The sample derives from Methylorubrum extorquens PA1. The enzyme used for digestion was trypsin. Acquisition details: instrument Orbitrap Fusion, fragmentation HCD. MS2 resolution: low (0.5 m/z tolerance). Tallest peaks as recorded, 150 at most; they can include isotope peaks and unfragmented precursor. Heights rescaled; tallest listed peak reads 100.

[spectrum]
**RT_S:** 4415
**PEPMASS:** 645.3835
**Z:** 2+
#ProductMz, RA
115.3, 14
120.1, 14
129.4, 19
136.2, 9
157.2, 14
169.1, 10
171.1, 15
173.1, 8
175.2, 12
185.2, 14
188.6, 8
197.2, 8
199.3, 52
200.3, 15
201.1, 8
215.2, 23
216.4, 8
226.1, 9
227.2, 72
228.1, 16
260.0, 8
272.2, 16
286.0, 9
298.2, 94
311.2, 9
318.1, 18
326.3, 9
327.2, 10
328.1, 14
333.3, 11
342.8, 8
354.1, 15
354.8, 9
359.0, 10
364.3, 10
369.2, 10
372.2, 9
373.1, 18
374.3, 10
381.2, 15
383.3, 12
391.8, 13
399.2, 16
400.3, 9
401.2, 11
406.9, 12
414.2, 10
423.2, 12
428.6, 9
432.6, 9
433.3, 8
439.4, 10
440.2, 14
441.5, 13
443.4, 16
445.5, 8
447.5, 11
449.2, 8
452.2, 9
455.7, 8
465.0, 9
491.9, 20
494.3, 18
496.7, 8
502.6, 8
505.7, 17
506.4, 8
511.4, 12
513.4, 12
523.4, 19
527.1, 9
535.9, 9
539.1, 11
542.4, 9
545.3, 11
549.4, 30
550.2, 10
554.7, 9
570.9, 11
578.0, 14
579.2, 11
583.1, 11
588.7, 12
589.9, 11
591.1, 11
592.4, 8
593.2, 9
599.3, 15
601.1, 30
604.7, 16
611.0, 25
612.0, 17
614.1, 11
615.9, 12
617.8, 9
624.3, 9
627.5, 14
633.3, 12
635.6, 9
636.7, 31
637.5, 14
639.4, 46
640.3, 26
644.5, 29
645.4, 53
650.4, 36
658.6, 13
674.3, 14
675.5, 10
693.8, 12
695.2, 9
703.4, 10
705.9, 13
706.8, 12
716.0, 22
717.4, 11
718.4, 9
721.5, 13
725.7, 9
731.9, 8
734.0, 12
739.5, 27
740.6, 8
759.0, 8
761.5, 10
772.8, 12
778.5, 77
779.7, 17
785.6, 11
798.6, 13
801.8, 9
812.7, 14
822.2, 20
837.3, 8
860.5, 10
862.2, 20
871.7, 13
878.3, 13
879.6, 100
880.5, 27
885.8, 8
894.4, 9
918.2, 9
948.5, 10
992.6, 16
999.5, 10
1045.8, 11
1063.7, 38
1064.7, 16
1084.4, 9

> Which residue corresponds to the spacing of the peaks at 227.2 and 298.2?
Gap 71.0: alanine (A), residue mass 71.0.

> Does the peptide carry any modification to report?
No, nothing to report.

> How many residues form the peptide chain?
The peptide has 13 residues.

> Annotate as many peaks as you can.
175.2 y1+ +R | 549.4 y5+ | 650.4 y6+ +T | 721.5 y7+ +A | 778.5 y8+ +G | 879.6 y9+ +T | 992.6 y10+ +L | 1063.7 y11+ +A | 227.2 b2+ +LI | 298.2 b3+ +A | 798.6 b9+ | 494.3 b5-H2O+ | 199.3 a2+ | 383.3 a4+ | 636.7 parent-H2O++ | 120.1 F immonium | 550.2 y5+ 13C | 779.7 y8+ 13C | 880.5 y9+ 13C | 1064.7 y11+ 13C

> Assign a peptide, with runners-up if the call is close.
LIALTGATGFIGR (prob. 99%)

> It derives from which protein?
NAD-dependent epimerase/dehydratase family protein (KEC54_11630, A0AAX3WMS8), residues 5 to 17 (other genes whose proteins hold it: 2).

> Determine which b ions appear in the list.
b2, b3 and b9.

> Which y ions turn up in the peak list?
y1, y5, y6, y7, y8, y9, y10 and y11.

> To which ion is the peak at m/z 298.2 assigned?
Assignment for m/z 298.2: b3+, i.e. the first 3 residues (LIA), charge 1+.